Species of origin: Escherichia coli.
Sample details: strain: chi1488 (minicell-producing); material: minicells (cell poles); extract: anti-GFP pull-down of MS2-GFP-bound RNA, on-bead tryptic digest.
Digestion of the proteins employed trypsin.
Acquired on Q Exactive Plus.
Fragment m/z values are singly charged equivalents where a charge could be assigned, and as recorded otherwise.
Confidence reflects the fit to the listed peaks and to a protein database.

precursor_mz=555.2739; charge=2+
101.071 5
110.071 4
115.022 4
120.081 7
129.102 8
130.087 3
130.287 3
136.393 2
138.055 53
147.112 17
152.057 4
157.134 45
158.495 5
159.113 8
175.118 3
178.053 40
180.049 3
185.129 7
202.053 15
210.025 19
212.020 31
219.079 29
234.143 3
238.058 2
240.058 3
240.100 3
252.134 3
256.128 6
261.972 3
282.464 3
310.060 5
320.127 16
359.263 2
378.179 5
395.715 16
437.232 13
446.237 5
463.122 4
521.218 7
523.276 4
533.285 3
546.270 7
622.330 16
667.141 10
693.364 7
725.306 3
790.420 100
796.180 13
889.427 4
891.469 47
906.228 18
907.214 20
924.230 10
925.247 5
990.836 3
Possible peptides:
- AM[+15.9949]TPANYIGR [confident, 99%]
Mods: oxidation on M2; Theoretical neutral mass: 1108.5335 Da; Mass error: -0.3 ppm; Share of listed intensity explained: 39%; Bonds covered: 5 of 9; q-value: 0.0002; Protein match: Adenylosuccinate lyase (purB, P0AB89); Neutral mass: 1108.533 Da
Annotation: {"175.118": "y1", "219.079": "b2", "256.128": "b3-CH4SO", "320.127": "b3", "395.715": "y7^2+", "437.232": "y8-H2O^2+", "446.237": "y8^2+", "523.276": "prec-CH4SO^2+", "546.270": "prec-H2O^2+", "622.330": "y5", "693.364": "y6", "790.420": "y7", "891.469": "y8"}